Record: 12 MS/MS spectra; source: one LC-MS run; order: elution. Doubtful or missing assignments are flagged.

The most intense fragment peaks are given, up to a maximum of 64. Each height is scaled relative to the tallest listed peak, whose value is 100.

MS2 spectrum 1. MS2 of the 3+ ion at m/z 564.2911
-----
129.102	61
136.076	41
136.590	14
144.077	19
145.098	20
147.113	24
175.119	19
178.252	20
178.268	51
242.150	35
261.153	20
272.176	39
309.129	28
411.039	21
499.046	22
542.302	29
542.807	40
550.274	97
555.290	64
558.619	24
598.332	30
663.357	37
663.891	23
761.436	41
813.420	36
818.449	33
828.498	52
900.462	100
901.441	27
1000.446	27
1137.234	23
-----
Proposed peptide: (+43.01)-QHLQIQSSQSHLNK
Confidence in the match: good, 85%
Protein match: Glycine N-acyltransferase (Glyat, Q91XE0)
Neutral mass: 1689.851 Da
Assigned peaks: 147.113 (y1); 261.153 (y2); 598.332 (y5); 813.420 (y7); 900.462 (y8); 309.129 (b2); 550.274 (b4); 663.357 (b5); 129.102 (y1-H2O); 144.077 (a1); 558.619 (precursor-NH3 3+)

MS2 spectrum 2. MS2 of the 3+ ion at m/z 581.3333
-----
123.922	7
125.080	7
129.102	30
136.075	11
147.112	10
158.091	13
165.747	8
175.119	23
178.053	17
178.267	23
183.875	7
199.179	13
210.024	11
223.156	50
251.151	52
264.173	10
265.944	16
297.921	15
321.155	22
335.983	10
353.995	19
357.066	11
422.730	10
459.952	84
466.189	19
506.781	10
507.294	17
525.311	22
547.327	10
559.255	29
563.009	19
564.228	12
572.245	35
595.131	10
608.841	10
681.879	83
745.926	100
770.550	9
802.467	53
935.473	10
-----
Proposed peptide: HLKPGDRVAIEPGVPR isolated at M+1
Confidence in the match: good, 90%
Protein match: Sorbitol dehydrogenase (Sord, Q64442)
Neutral mass: 1740.978 Da (M+1 peak)
Assigned peaks: 175.119 (y1); 525.311 (y5); 547.327 (y10 2+); 681.879 (y13 2+); 745.926 (y14 2+); 802.467 (y15 2+); 251.151 (b2); 608.841 (b11 2+); 158.091 (y1-NH3); 223.156 (a2)

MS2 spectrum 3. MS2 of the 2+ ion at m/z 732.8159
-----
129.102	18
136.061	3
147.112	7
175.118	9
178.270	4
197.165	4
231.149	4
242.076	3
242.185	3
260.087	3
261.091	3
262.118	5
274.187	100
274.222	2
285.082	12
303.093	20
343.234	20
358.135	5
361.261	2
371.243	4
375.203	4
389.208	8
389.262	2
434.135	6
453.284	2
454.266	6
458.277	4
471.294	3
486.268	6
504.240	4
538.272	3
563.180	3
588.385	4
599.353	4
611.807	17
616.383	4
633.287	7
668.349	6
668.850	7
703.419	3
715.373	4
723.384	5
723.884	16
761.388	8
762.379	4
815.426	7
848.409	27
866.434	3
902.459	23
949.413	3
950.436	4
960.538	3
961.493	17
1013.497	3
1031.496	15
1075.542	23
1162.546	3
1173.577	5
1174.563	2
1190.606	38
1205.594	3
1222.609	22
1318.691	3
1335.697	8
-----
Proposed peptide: (+43.01)-GSDMESTQDQPVK
Confidence in the match: good, 85%
Protein match: Glycylpeptide N-tetradecanoyltransferase 1 (Nmt1, O70310)
Neutral mass: 1463.617 Da
Assigned peaks: 147.112 (y1); 343.234 (y3); 471.294 (y4); 815.426 (y7); 902.459 (y8); 1031.496 (y9); 1162.546 (y10); 303.093 (b3); 434.135 (b4); 563.180 (b5); 129.102 (y1-H2O); 453.284 (y4-H2O); 454.266 (y4-NH3); 1013.497 (y9-H2O); 285.082 (b3-H2O)

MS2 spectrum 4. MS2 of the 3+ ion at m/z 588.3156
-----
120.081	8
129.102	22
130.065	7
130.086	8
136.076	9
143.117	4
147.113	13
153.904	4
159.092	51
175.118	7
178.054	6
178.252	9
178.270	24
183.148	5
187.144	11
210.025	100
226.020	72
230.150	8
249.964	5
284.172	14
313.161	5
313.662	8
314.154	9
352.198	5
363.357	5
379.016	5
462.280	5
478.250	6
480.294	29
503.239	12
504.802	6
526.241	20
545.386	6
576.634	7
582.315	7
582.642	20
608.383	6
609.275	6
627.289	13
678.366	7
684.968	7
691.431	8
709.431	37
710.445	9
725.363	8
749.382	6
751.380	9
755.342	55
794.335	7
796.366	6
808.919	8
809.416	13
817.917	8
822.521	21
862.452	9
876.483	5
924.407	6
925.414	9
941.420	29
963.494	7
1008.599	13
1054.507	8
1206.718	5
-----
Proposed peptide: (+43.01)-RNPDTQWITKPVHK
Confidence in the match: fair, 80%
Neutral mass: 1761.925 Da
Assigned peaks: 147.113 (y1); 284.172 (y2); 480.294 (y4); 608.383 (y5); 709.431 (y6); 822.521 (y7); 1008.599 (y8); 504.802 (y8 2+); 314.154 (b2); 526.241 (b4); 627.289 (b5); 755.342 (b6); 941.420 (b7); 1054.507 (b8); 808.919 (b13 2+); 129.102 (y1-H2O); 130.086 (y1-NH3); 462.280 (y4-H2O); 691.431 (y6-H2O); 609.275 (b5-H2O); 924.407 (b7-NH3); 582.315 (precursor-H2O 3+); 582.642 (precursor-NH3 3+); 230.150 (internal-TK); 159.092 (W immonium); 809.416 (b13 2+ iso1)

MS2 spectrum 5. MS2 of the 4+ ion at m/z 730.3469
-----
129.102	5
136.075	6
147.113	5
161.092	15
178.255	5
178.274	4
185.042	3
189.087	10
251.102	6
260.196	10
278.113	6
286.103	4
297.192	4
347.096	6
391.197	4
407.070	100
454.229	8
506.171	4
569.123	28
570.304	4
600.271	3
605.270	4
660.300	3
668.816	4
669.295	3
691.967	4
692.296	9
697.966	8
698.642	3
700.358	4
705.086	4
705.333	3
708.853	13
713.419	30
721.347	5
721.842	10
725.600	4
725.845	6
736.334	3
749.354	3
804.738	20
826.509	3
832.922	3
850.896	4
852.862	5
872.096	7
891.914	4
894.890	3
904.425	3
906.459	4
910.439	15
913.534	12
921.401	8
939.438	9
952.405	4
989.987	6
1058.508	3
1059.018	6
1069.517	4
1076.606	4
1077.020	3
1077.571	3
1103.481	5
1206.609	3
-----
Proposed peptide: TSDSDPAKHGEQHEGQHYSIPLQDLK isolated at M+1
Confidence in the match: firm, 99%
Protein match: Small ribosomal subunit protein mS29 (Dap3, Q9ER88)
Neutral mass: 2917.358 Da (M+1 peak)
Assigned peaks: 147.113 (y1); 260.196 (y2); 713.419 (y6); 826.509 (y7); 913.534 (y8); 1076.606 (y9); 832.922 (y14 2+); 989.987 (y17 2+); 1058.508 (y18 2+); 1206.609 (y21 2+); 804.738 (y21 3+); 872.096 (y23 3+); 910.439 (y24 3+); 939.438 (y25 3+); 189.087 (b2); 506.171 (b5); 852.862 (b16 2+); 921.401 (b17 2+); 697.966 (b19 3+); 129.102 (y1-H2O); 286.103 (b3-H2O); 161.092 (a2); 725.600 (precursor-H2O 4+); 725.845 (precursor-NH3 4+); 297.192 (internal-PAK); 454.229 (internal-PLQD); 136.075 (Y immonium); 1059.018 (y18 2+ iso1)

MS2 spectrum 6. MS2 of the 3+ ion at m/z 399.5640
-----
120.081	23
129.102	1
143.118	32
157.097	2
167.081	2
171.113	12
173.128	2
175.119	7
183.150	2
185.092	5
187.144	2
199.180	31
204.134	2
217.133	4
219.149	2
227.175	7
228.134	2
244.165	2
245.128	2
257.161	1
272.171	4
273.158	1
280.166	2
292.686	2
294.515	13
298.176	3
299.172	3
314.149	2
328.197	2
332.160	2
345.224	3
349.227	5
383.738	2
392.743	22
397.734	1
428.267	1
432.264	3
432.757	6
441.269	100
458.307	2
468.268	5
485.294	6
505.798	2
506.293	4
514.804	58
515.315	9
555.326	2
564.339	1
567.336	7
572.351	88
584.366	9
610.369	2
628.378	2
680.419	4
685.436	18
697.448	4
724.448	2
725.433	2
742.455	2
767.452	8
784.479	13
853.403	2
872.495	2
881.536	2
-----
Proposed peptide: QEPGSLRRPR isolated at M+1
Confidence in the match: fair, 70%
Neutral mass: 1195.670 Da (M+1 peak)
Assigned peaks: 175.119 (y1); 272.171 (y2); 428.267 (y3); 584.366 (y4); 292.686 (y4 2+); 697.448 (y5); 349.227 (y5 2+); 784.479 (y6); 392.743 (y6 2+); 567.336 (y4-NH3); 680.419 (y5-NH3); 767.452 (y6-NH3); 383.738 (y6-H2O 2+)

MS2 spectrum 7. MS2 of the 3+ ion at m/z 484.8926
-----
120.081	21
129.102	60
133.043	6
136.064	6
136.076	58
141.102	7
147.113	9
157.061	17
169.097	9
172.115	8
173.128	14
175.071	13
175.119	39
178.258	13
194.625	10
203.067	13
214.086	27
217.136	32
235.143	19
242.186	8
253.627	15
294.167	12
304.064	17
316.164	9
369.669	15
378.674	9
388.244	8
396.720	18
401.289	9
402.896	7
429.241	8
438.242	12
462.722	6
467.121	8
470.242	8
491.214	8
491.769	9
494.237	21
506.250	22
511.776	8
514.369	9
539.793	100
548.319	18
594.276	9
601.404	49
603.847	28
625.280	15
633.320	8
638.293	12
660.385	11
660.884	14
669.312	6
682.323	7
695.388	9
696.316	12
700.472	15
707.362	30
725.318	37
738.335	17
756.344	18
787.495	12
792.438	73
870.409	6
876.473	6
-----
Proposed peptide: SDYFM(+15.99)PFSTGKR isolated at M+1
Confidence in the match: firm, 99%
Neutral mass: 1451.656 Da (M+1 peak)
Assigned peaks: 175.119 (y1); 548.319 (y5); 695.388 (y6); 792.438 (y7); 396.720 (y7 2+); 470.242 (y8 2+); 203.067 (b2); 438.242 (y8-CH4SO 2+); 175.071 (a2); 120.081 (F immonium); 136.076 (Y immonium)

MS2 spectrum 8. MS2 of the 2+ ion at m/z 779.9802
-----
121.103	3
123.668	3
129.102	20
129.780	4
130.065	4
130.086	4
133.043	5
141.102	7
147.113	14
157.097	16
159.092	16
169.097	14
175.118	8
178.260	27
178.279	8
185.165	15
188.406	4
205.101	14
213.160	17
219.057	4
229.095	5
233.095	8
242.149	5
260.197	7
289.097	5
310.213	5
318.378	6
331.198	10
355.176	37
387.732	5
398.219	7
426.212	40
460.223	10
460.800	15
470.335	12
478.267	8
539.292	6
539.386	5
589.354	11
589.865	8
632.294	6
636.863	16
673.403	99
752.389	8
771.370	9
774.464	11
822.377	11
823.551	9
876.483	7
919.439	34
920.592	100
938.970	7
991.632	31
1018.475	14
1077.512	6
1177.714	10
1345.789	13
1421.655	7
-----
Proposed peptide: IVPAWAPPKQPILK isolated at M+1
Confidence in the match: firm, 99%
Protein match: Large ribosomal subunit protein mL45 (Mrpl45, Q9D0Q7)
Neutral mass: 1557.946 Da (M+1 peak)
Assigned peaks: 147.113 (y1); 260.197 (y2); 470.335 (y4); 920.592 (y8); 460.800 (y8 2+); 991.632 (y9); 1177.714 (y10); 589.354 (y10 2+); 1345.789 (y12); 673.403 (y12 2+); 213.160 (b2); 310.213 (b3); 129.102 (y1-H2O); 130.086 (y1-NH3); 185.165 (a2); 141.102 (internal-PA-CO); 169.097 (internal-PA); 355.176 (internal-PAW); 426.212 (internal-PAWA); 159.092 (W immonium)

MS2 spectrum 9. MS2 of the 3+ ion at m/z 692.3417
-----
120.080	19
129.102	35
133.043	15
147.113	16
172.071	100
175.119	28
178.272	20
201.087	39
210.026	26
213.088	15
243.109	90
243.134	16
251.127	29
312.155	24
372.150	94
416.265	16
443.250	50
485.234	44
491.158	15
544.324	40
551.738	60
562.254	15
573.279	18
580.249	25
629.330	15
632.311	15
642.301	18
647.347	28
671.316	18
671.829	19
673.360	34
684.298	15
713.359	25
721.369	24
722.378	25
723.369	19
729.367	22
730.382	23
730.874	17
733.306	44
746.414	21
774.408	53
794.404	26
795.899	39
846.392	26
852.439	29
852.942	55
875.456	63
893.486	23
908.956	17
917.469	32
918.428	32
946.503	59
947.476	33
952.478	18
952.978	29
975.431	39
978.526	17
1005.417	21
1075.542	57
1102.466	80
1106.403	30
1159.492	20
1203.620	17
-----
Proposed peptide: (+43.01)-GAAELMQQKEATTEQQLR
Confidence in the match: good, 90%
Protein match: Betaine--homocysteine S-methyltransferase 1 (Bhmt, O35490)
Neutral mass: 2074.003 Da
Assigned peaks: 175.119 (y1); 416.265 (y3); 544.324 (y4); 673.360 (y5); 774.408 (y6); 875.456 (y7); 946.503 (y8); 1075.542 (y9); 1203.620 (y10); 730.382 (y12 2+); 795.899 (y13 2+); 852.439 (y14 2+); 952.478 (y16 2+); 172.071 (b2); 243.109 (b3); 372.150 (b4); 485.234 (b5); 721.369 (y12-H2O 2+); 642.301 (b12-H2O 2+); 201.087 (internal-AE); 243.134 (internal-EL); 852.942 (y14 2+ iso1); 952.978 (y16 2+ iso1)

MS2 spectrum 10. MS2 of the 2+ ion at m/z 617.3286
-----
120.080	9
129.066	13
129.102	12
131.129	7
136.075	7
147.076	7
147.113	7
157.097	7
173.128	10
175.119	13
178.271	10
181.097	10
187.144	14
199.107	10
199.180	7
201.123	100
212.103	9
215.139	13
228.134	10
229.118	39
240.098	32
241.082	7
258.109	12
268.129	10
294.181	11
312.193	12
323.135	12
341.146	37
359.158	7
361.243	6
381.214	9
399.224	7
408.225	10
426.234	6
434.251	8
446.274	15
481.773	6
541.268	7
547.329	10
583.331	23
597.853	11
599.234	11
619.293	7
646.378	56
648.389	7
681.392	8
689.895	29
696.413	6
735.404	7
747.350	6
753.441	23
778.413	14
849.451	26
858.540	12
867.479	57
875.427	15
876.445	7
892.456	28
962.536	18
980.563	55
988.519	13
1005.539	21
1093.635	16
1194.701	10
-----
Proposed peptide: DILNMDK(+43.01)TLK
Confidence in the match: good, 90%
Protein match: Carbamoyl-phosphate synthase [ammonia], mitochondrial (Cps1, Q8C196)
Neutral mass: 1232.643 Da
Assigned peaks: 147.113 (y1); 361.243 (y3); 778.413 (y6); 892.456 (y7); 1005.539 (y8); 229.118 (b2); 129.102 (y1-H2O); 875.427 (y7-NH3); 988.519 (y8-NH3); 201.123 (a2)

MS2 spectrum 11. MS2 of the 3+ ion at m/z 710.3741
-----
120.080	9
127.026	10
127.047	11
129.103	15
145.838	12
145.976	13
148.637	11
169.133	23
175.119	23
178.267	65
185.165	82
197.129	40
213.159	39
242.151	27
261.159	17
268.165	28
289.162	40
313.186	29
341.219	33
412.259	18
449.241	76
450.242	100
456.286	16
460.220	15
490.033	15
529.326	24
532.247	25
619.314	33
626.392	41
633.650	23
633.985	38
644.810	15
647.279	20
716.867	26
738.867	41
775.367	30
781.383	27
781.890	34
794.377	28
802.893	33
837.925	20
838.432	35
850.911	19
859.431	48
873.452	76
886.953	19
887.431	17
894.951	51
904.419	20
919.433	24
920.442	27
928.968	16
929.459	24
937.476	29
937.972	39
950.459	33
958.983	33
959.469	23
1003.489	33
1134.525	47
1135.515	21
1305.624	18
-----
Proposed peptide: VLQALEGLK(+43.01)MVEKDQDGGR
Confidence in the match: fair, 80%
Neutral mass: 2128.100 Da
Assigned peaks: 175.119 (y1); 289.162 (y3); 532.247 (y5); 647.279 (y6); 775.367 (y7); 904.419 (y8); 1003.489 (y9); 1134.525 (y10); 1305.624 (y11); 802.893 (y14 2+); 859.431 (y15 2+); 894.951 (y16 2+); 958.983 (y17 2+); 213.159 (b2); 341.219 (b3); 412.259 (b4); 644.810 (y11-NH3 2+); 794.377 (y14-NH3 2+); 850.911 (y15-NH3 2+); 950.459 (y17-NH3 2+); 185.165 (a2); 313.186 (internal-LQA)

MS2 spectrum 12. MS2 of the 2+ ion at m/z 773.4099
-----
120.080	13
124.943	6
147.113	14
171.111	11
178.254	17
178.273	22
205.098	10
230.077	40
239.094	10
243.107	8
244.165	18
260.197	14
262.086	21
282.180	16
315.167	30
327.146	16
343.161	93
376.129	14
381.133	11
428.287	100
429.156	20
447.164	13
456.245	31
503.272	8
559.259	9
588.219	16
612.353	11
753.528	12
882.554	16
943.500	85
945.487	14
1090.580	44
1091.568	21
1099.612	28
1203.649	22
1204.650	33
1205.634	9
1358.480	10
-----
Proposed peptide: (+43.01)-DAILFPSFIHSQK
Confidence in the match: tentative, 40%
Alternative assignments: (+43.01)-DALLFPSFIHSQK, tentative, 40%
I/L variants: identical fragment masses.
Neutral mass: 1544.805 Da
Assigned peaks for the leading candidate: 147.113 (y1); 612.353 (y5); 943.500 (y8); 1203.649 (y10); 230.077 (b2); 343.161 (b3); 456.245 (b4); 315.167 (a3); 120.080 (F immonium); 1204.650 (y10 iso1)

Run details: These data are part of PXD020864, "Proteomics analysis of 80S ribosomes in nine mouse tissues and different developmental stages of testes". The sample was taken from Mus musculus. The digest was prepared with trypsin. For these measurements the instrument was Orbitrap Fusion Lumos and fragmentation was done by HCD.